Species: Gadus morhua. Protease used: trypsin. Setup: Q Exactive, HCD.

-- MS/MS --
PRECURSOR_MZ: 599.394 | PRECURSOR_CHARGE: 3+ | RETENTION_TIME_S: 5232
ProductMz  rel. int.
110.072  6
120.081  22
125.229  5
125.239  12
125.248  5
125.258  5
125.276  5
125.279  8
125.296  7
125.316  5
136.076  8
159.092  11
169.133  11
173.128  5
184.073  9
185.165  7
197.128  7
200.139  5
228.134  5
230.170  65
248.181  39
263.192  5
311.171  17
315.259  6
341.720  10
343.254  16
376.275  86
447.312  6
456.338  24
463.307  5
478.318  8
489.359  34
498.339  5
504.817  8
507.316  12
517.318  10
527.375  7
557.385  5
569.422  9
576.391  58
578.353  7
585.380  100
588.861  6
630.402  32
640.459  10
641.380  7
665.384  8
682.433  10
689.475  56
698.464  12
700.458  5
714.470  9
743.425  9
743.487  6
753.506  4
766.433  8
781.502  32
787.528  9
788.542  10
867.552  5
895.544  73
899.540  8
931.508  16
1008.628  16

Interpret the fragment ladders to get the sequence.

Neutral precursor mass: 1795.160 Da, from m/z 599.394 at charge 3+.

y fragments, read from the C-terminus, starting with one water and one proton (19.018):
y1 376.275: +357.257 = K(+229.16)
y2 489.359: +113.084 = L/I
y3 576.391: +87.032 = S
y4 689.475: +113.084 = L/I
y5 788.542: +99.067 = V
From: last y ion; to: whole peptide (MH+); difference: 1007.63 = a gap, not read here

b series, N-terminal end first, starting from the mass of a proton (1.007):
b1 343.254: +342.247 = L/I with the terminal +229.16
b2 456.338: +113.084 = L/I
b3 585.380: +129.042 = E
b4 682.433: +97.053 = P
b5 781.502: +99.069 = V
b6 895.544: +114.042 = N
b7 1008.628: +113.084 = L/I

[TMT6plex]-LLEPVNLVLSIK[TMT6plex], calculated mass 1795.159 Da, is the peptide that was matched. Note that the steps do not separate L from I.

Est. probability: 0.99
Matched peaks:
376.275,y1
489.359,y2
576.391,y3
689.475,y4
788.542,y5
343.254,b1
456.338,b2
585.380,b3
682.433,b4
781.502,b5
895.544,b6
1008.628,b7
315.259,a1
557.385,a3
753.506,a5
867.552,a6
169.133,int. PV-CO
197.128,int. PV
200.139,int. NL-CO
228.134,int. NL
311.171,int. PVN
230.170,whole tag